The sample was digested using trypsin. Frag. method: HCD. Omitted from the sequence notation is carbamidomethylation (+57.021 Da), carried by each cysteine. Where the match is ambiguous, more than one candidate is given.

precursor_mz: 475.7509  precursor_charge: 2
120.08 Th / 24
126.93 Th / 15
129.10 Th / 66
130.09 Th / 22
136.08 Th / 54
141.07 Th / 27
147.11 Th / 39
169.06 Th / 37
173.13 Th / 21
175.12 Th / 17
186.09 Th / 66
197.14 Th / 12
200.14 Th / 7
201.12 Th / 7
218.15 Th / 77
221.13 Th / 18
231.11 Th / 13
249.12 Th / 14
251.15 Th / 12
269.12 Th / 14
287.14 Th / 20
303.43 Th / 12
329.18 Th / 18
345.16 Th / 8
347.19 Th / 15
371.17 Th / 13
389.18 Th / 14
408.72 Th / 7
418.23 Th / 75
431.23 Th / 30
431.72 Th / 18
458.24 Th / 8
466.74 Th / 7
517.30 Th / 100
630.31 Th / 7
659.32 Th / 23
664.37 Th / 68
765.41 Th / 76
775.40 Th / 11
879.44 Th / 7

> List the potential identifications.
ANTFVAEAK
Probability correct: 0.99

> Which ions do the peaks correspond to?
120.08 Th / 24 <immonium F>
126.93 Th / 15 <unknown>
129.10 Th / 66 <y1-H2O>
130.09 Th / 22 <y1-NH3>
136.08 Th / 54 <unknown>
141.07 Th / 27 <unknown>
147.11 Th / 39 <y1>
169.06 Th / 37 <b2-NH3>
173.13 Th / 21 <unknown>
175.12 Th / 17 <unknown>
186.09 Th / 66 <b2>
197.14 Th / 12 <unknown>
200.14 Th / 7 <y2-H2O>
201.12 Th / 7 <y2-NH3>
218.15 Th / 77 <y2>
221.13 Th / 18 <internal-TF-CO>
231.11 Th / 13 <internal-TF-H2O>
249.12 Th / 14 <internal-TF>
251.15 Th / 12 <unknown>
269.12 Th / 14 <b3-H2O>
287.14 Th / 20 <b3>
303.43 Th / 12 <unknown>
329.18 Th / 18 <y3-H2O>
345.16 Th / 8 <unknown>
347.19 Th / 15 <y3>
371.17 Th / 13 <unknown>
389.18 Th / 14 <unknown>
408.72 Th / 7 <unknown>
418.23 Th / 75 <y4>
431.23 Th / 30 <y8-H2O^2+>
431.72 Th / 18 <y8-NH3^2+>
458.24 Th / 8 <unknown>
466.74 Th / 7 <parent-H2O^2+>
517.30 Th / 100 <y5>
630.31 Th / 7 <unknown>
659.32 Th / 23 <unknown>
664.37 Th / 68 <y6>
765.41 Th / 76 <y7>
775.40 Th / 11 <unknown>
879.44 Th / 7 <unknown>

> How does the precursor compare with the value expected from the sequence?
Error +0.4 ppm vs. calculated m/z 475.7507.

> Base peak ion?
m/z 517.30 corresponds to y5, i.e. the last 5 residues (VAEAK), charge 1+.

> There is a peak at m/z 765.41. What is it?
It is y7 at m/z 765.41: the last 7 residues (TFVAEAK), charge 1+.